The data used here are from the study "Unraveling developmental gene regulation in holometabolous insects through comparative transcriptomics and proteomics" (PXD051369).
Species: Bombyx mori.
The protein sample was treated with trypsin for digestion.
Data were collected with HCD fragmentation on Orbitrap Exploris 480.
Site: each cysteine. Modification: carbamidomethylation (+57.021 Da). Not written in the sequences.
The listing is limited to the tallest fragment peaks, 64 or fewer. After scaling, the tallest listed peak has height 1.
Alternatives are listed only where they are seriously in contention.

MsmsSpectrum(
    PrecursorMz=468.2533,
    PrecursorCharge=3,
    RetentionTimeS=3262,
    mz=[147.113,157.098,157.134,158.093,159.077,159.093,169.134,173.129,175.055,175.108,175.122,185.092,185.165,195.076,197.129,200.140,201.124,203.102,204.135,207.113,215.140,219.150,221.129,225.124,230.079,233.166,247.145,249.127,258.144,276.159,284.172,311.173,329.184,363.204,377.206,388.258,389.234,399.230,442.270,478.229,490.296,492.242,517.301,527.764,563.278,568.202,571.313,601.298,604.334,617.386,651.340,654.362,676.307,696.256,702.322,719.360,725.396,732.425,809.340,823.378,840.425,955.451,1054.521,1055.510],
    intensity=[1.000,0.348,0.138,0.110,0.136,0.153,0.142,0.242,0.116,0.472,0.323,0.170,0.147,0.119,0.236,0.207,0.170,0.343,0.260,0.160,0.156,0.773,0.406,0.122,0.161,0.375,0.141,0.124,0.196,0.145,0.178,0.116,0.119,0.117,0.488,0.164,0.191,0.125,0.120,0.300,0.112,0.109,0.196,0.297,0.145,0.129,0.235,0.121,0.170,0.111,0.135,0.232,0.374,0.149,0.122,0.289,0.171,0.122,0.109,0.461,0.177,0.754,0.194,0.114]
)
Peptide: AKELEIDNITEK (prob. 99%)
Mods: none | Elemental formula: C60H103N15O23 | Calculated monoisotopic mass: 1401.7351 Da | Mass error: +2.1 ppm | Explained intensity: 22% | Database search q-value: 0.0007 | Measured neutral mass: 1401.738 Da
Fragment ions:
y1: 147.11
y2: 276.16
y3: 377.21
y4: 490.30
y5: 604.33
y6: 719.36
b2: 200.14
b3: 329.18
b4: 442.27
b5: 571.31
y2-H2O: 258.14
b3-H2O: 311.17
Another precursor seems to contribute: TTFVDDAHEAGLK (3+), giving b2 203.10, y4 388.26, y5 517.30, y6 654.36, y7 725.40, y8 840.43, y9 955.45, y10 1054.52